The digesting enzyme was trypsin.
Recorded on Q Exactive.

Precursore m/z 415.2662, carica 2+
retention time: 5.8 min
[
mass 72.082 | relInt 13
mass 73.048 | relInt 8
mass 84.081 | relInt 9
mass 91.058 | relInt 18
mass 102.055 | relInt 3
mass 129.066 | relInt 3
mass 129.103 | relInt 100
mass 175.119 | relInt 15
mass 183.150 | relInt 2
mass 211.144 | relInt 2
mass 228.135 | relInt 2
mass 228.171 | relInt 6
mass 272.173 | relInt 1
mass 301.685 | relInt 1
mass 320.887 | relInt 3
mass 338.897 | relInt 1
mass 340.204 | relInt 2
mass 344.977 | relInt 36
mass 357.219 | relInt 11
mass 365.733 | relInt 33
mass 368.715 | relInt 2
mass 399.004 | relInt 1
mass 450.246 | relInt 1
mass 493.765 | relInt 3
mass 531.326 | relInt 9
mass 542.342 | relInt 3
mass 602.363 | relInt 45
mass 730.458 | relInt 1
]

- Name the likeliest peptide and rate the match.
  VKADLKR, 98%

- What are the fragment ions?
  {"y5": 602.363, "y6^2": 365.733, "y1": 175.119, "immonium V": 72.082, "y6-17^2": 357.219, "immonium K-17": 84.081, "y4": 531.326, "b2": 228.171, "b2-17": 211.144, "y6": 730.458, "y5^2": 301.685}